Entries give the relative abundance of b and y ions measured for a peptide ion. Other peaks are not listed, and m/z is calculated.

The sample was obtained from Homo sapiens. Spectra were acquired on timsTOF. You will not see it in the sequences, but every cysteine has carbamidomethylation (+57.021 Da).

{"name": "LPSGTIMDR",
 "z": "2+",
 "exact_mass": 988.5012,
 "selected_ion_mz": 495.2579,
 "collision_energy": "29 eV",
 "peakList": [[290.146, 194, "y2"], [298.176, 96, "b3"], [355.198, 259, "b4"], [421.186, 166, "y3"], [456.245, 175, "b5"], [534.270, 255, "y4"], [569.329, 180, "b6"], [635.318, 224, "y5"], [692.340, 827, "y6"], [779.372, 1000, "y7"], [815.397, 100, "b8"], [876.424, 98, "y8"]]}

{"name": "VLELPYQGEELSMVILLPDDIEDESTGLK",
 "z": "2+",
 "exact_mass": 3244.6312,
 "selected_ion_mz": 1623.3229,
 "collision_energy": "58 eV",
 "peakList": [[505.298, 772, "y5"], [634.341, 750, "y6"], [878.410, 424, "y8"], [1029.525, 750, "b9"], [1158.568, 707, "b10"], [1221.548, 348, "y11"], [1271.652, 467, "b11"], [1318.601, 1000, "y12"], [1431.685, 674, "y13"], [1544.769, 500, "y14"], [1588.793, 326, "b14"], [1657.853, 598, "y15"]]}

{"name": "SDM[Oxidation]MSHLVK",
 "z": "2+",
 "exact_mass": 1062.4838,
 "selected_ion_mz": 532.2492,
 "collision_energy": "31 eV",
 "peakList": [[246.181, 701, "y2"], [350.102, 695, "b3"], [359.265, 1000, "y3"], [481.142, 299, "b4"], [496.324, 485, "y4"], [583.356, 910, "y5"], [705.233, 485, "b6"], [714.397, 976, "y6"], [818.317, 419, "b7"], [861.432, 216, "y7"], [917.386, 389, "b8"]]}

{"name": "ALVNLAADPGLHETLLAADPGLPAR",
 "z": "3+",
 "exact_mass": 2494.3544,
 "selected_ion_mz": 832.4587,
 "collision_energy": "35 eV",
 "peakList": [[305.687, 531, "y6²⁺"], [343.209, 267, "y3"], [398.240, 722, "b4"], [456.293, 330, "y4"], [490.780, 399, "y10²⁺"], [511.324, 714, "b5"], [582.361, 337, "b6"], [610.367, 1000, "y6"], [653.398, 245, "b7"], [701.870, 399, "b14²⁺"], [725.394, 212, "y7"], [730.896, 432, "y14²⁺"], [758.412, 359, "b15²⁺"], [768.425, 359, "b8"], [796.431, 168, "y8"], [814.954, 417, "b16²⁺"], [850.473, 480, "b17²⁺"], [864.476, 201, "y17²⁺"], [865.478, 385, "b9"], [867.468, 399, "y9"], [921.989, 183, "y18²⁺"], [922.499, 194, "b10"], [943.505, 414, "b19²⁺"], [957.508, 333, "y19²⁺"], [980.552, 256, "y10"], [993.026, 414, "y20²⁺"], [1049.568, 352, "y21²⁺"], [1077.084, 300, "b22²⁺"], [1093.636, 275, "y11"], [1106.590, 289, "y22²⁺"], [1125.610, 234, "b23²⁺"], [1156.124, 209, "y23²⁺"], [1515.817, 183, "b15"]]}

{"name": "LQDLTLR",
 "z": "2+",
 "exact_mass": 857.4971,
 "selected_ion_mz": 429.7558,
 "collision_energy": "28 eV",
 "peakList": [[242.150, 88, "b2"], [288.203, 102, "y2"], [357.177, 119, "b3"], [389.251, 134, "y3"], [502.335, 392, "y4"], [617.362, 1000, "y5"], [684.393, 41, "b6"], [745.420, 562, "y6"]]}

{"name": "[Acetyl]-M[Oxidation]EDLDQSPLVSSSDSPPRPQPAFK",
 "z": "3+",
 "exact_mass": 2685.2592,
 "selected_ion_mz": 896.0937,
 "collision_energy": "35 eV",
 "peakList": [[434.123, 652, "b3"], [547.207, 623, "b4"], [620.328, 710, "y11²⁺"], [663.844, 1000, "y12²⁺"], [687.382, 355, "y6"], [707.360, 529, "y13²⁺"], [750.876, 652, "y14²⁺"], [800.410, 747, "y15²⁺"], [905.478, 188, "y17²⁺"], [948.994, 333, "y18²⁺"], [1013.024, 515, "y19²⁺"], [1070.537, 449, "y20²⁺"], [1127.079, 964, "y21²⁺"], [1184.593, 333, "y22²⁺"]]}

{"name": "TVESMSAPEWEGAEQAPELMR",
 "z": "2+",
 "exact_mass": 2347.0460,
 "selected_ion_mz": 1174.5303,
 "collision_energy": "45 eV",
 "peakList": [[306.159, 774, "y2"], [330.166, 687, "b3"], [417.198, 887, "b4"], [419.243, 687, "y3"], [548.238, 287, "b5"], [635.271, 635, "b6"], [645.339, 583, "y5"], [706.308, 1000, "b7"], [716.376, 1000, "y6"], [844.435, 330, "y7"], [932.403, 322, "b9"], [973.477, 270, "y8"], [1101.536, 669, "y10"], [1118.482, 626, "b10"], [1230.578, 339, "y11"], [1247.525, 383, "b11"], [1375.583, 383, "b13"], [1504.626, 487, "b14"], [1545.700, 356, "y13"], [1642.753, 887, "y14"]]}

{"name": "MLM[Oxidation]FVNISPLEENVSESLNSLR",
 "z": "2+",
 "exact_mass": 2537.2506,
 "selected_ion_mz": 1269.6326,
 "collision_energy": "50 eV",
 "peakList": [[392.167, 406, "b3"], [489.278, 1000, "y4"], [539.236, 388, "b4"], [638.304, 247, "b5"], [689.394, 247, "y6"], [752.347, 306, "b6"], [865.431, 241, "b7"], [952.463, 412, "b8"], [1162.600, 141, "b10"], [1247.623, 518, "y11"], [1291.642, 147, "b11"], [1376.665, 512, "y12"], [1673.834, 235, "y15"]]}

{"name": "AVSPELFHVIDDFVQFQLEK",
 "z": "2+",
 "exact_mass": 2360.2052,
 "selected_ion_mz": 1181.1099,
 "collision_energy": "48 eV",
 "peakList": [[517.298, 856, "y4"], [597.324, 775, "b6"], [881.452, 378, "b8"], [980.520, 387, "b9"], [1038.562, 1000, "y8"], [1153.589, 432, "y9"]]}

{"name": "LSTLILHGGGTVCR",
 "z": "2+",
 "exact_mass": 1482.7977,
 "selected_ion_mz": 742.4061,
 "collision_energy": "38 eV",
 "peakList": [[302.171, 545, "b3"], [335.150, 530, "y2"], [415.255, 843, "b4"], [528.339, 455, "b5"], [535.266, 642, "y4"], [592.287, 202, "y5"], [641.423, 358, "b6"], [649.309, 858, "y6"], [706.330, 1000, "y7"], [778.482, 261, "b7"], [835.504, 575, "b8"], [843.389, 396, "y8"], [956.473, 246, "y9"], [1069.557, 336, "y10"], [1182.641, 321, "y11"]]}

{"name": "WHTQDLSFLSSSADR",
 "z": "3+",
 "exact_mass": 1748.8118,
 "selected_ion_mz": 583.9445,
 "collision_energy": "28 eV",
 "peakList": [[553.252, 671, "b4"], [564.777, 891, "b9²⁺"], [622.279, 918, "y6"], [782.374, 1000, "y14²⁺"], [868.395, 548, "b7"], [1015.463, 534, "b8"]]}